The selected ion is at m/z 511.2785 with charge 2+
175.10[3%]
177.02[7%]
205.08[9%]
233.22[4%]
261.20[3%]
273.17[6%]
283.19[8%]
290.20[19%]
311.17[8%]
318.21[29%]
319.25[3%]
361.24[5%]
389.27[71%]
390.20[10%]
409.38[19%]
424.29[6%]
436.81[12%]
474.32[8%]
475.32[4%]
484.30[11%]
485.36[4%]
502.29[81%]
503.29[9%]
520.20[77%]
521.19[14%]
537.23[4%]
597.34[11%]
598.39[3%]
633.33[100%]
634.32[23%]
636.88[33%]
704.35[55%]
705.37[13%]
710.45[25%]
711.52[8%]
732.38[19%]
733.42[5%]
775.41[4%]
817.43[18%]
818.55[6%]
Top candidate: GFLALMVDR
Probability correct: 0.99
Elemental formula: C46H76N12O12S
Precursor error: -0.2 ppm
Observed mass: 1020.542 Da
Fragment assignments: y1 (175.10), a2 (177.02), b2 (205.08), y2-NH3 (273.17), a3 or y2 (290.20), b3 (318.21), a4 (361.24), y3 or b4 (389.27), y7^2 (409.38), b5-H2O (484.30), b5-H2O 13C (485.36), y4 (520.20), y4 13C (521.19), y5 (633.33), y5 13C (634.32), y6 (704.35), y6 13C (705.37), b7 (732.38), b7 13C (733.42), y7 (817.43), y7 13C (818.55)

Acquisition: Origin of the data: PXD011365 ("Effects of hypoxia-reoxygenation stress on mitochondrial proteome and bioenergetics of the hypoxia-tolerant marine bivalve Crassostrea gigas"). The material is from Magallana gigas. Conditions of this sample: material: gill mitochondria; extract: phosphoprotein-enriched mitochondrial proteins. Digest: trypsin. Fragment masses are of low resolution, good to about 0.5 m/z.